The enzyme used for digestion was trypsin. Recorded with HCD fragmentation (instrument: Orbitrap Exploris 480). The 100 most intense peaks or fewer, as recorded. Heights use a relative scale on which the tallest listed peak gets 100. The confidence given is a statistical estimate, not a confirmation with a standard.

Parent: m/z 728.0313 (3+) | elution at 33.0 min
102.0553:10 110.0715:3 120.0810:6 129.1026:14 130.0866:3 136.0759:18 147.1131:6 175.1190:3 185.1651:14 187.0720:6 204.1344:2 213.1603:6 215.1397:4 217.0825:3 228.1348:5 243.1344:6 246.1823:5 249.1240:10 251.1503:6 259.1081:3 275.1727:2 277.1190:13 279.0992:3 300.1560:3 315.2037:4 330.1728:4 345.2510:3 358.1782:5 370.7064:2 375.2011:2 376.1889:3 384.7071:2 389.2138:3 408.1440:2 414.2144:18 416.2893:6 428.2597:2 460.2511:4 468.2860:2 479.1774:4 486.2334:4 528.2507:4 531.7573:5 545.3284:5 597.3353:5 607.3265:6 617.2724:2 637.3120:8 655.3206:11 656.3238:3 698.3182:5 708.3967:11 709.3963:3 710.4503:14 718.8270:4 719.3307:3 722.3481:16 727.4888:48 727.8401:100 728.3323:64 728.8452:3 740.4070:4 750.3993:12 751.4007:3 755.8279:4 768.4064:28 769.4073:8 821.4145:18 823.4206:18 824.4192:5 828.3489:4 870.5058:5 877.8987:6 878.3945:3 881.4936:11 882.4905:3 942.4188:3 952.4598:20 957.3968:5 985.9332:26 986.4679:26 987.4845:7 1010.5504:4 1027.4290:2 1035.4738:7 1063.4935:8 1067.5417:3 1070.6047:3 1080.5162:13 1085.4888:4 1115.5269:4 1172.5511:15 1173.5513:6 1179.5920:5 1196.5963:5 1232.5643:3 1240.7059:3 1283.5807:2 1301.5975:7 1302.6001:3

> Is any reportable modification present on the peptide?
No, nothing to report.

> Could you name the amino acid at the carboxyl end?
That is lysine (K).

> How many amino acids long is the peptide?
Its length is 19 residues.

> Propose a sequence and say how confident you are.
1. IHYPGSILEGEYDYEAVVK | almost certain, 99%

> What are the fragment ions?
m/z 102.0553: imm(E)
m/z 110.0715: imm(H)
m/z 129.1026: y1-H2O+
m/z 130.0866: y1-NH3+
m/z 136.0759: imm(Y)
m/z 147.1131: y1+
m/z 187.0720: int. EG
m/z 215.1397: int. LE-CO
m/z 243.1344: int. LE
m/z 246.1823: y2+
m/z 251.1503: b2+
m/z 279.0992: int. YD
m/z 300.1560: int. LEG
m/z 345.2510: y3+
m/z 384.7071: b7++
m/z 408.1440: int. EYD
m/z 414.2144: b3+
m/z 416.2893: y4+
m/z 468.2860: int. PGSIL
m/z 479.1774: int. EGEY
m/z 545.3284: y5+
m/z 637.3120: b6-H2O+
m/z 655.3206: b6+
m/z 656.3238: b6+ isotope
m/z 708.3967: y6+
m/z 709.3963: y6+ isotope
m/z 722.3481: parent-NH3+++
m/z 740.4070: a7+
m/z 750.3993: b7-H2O+
m/z 751.4007: b7-H2O+ isotope
m/z 768.4064: b7+
m/z 769.4073: b7+ isotope
m/z 823.4206: y7+
m/z 824.4192: y7+ isotope
m/z 881.4936: b8+
m/z 882.4905: b8+ isotope
m/z 1115.5269: y9+
m/z 1172.5511: y10+
m/z 1173.5513: y10+ isotope
m/z 1196.5963: b11+
m/z 1283.5807: y11-H2O+
m/z 1301.5975: y11+
m/z 1302.6001: y11+ isotope
Probably mixed in: EFVQMVDFANAGK, 2+, precursor 728.35. Ions: y2+ 204.1344, y3+ 275.1727, b2+ 277.1190, b3+ 376.1889, y4+ 389.2138, y5+ 460.2511, y8+ 821.4145, y9+ 952.4598, y10+ 1080.5162, y11+ 1179.5920